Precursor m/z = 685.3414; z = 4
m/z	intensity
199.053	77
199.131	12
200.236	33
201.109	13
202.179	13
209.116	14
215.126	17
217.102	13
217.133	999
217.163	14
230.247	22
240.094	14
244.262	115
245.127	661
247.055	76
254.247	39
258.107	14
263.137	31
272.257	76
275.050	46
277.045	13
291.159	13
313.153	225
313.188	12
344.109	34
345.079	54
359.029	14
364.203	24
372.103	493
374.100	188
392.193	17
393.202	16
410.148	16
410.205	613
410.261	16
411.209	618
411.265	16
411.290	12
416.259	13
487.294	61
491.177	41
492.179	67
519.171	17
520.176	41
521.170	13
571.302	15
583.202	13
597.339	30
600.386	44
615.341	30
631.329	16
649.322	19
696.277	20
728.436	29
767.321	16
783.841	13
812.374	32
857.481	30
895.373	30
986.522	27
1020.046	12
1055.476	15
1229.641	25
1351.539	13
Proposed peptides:
1) YC[Carbamidomethyl]MQLAQIQEMIGSVEEQLAQLR (90%)
Formula: C116H192N32O38S3; Monoisotopic mass: 2737.3237 Da; Matched intensity: 6%; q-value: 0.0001; Source protein: Keratin, type I cytoskeletal 14 (KRT14, P02533); Location: 366-388; Taxon: Homo sapiens; Observed mass: 2737.336 Da; Order not shown by the fragments: Y1-Q4, I8-I12, G13-V15, Q21-R23
Fragment annotation: y3 416.26 | y4 487.29 | b4 583.20 | y5 600.39 | b5 696.28 | y6 728.44 | b6 767.32 | y7 857.48 | b7 895.37 | y8 986.52 | y11 1229.64

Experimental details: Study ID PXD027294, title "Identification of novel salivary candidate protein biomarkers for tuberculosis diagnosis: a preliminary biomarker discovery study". Sampled organism(s): Homo sapiens. Recorded for this sample: material: saliva. Cleaved with trypsin. The measurements used Q Exactive as the mass spectrometer and HCD for fragmentation.